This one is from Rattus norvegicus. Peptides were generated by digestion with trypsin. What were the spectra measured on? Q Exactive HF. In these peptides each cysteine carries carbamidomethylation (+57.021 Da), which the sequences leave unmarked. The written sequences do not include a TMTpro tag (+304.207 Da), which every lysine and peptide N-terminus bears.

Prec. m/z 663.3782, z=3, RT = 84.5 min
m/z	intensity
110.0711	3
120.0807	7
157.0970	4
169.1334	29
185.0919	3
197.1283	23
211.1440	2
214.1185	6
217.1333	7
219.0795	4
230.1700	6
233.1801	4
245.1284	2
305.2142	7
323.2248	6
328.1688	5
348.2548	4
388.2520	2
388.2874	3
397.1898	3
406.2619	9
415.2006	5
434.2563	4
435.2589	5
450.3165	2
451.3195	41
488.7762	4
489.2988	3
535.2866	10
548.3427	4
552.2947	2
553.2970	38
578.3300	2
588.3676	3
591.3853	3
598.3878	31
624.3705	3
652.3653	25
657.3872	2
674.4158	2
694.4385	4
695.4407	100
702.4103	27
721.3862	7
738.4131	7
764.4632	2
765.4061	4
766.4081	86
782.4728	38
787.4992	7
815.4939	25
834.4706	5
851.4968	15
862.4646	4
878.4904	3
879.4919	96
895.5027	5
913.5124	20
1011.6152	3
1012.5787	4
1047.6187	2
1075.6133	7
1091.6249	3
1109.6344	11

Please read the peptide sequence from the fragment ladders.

With m/z 663.3782 and charge 3+, the precursor has a neutral mass of 1987.113 Da.

The y-ion series, read from the C-terminus, with a start of 19.018 (water plus a proton):
y1 451.3195: +432.3017 = K(+304.21)
y2 598.3878: +147.0683 = F
y3 695.4407: +97.0529 = P
y4 782.4728: +87.0321 = S
y5 913.5124: +131.0396 = M
y6 1012.5787: +99.0663 = V
y7 1109.6344: +97.0557 = P
From the final y ion to the full peptide (MH+): 878.49 = a stretch of undetermined residues

Beginning at a proton (1.007), read the b ions from the N-terminus:
b1 406.2619: +405.2546 = T with the terminal +304.21
b2 553.2970: +147.0351 = M(+15.99)
b3 652.3653: +99.0683 = V
b4 766.4081: +114.0428 = N
b5 879.4919: +113.0838 = L/I
b7 1075.6133: +196.1214 = a gap that could be P + V

Spectrum assigned to TM[Oxidation]VNLPVMSPFK (calc. 1987.113 Da). The ladders do not distinguish L from I.

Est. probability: 0.99
Fragment assignments:
m/z 120.0807: Imm-F
m/z 157.0970: int(SP-CO)
m/z 169.1334: int(PV-CO)
m/z 185.0919: int(SP)
m/z 197.1283: int(PV)
m/z 211.1440: int(LP)
m/z 214.1185: int(VN)
m/z 217.1333: int(PF-CO)
m/z 219.0795: int(MS)
m/z 245.1284: int(PF)
m/z 305.2142: tag ion
m/z 328.1688: int(PVM)
m/z 406.2619: b(1)
m/z 415.2006: int(PVMS)
m/z 451.3195: y(1)
m/z 489.2988: b(2)-CH4SO
m/z 535.2866: b(2)-H2O
m/z 553.2970: b(2)
m/z 588.3676: b(3)-CH4SO
m/z 598.3878: y(2)
m/z 624.3705: a(3)
m/z 652.3653: b(3)
m/z 695.4407: y(3)
m/z 702.4103: b(4)-CH4SO
m/z 738.4131: a(4)
m/z 764.4632: y(4)-H2O
m/z 766.4081: b(4)
m/z 782.4728: y(4)
m/z 815.4939: b(5)-CH4SO
m/z 851.4968: a(5)
m/z 862.4646: b(5)-NH3
m/z 879.4919: b(5)
m/z 895.5027: y(5)-H2O
m/z 913.5124: y(5)
m/z 1011.6152: b(7)-CH4SO
m/z 1012.5787: y(6)
m/z 1047.6187: a(7)
m/z 1075.6133: b(7)
m/z 1091.6249: y(7)-H2O
m/z 1109.6344: y(7)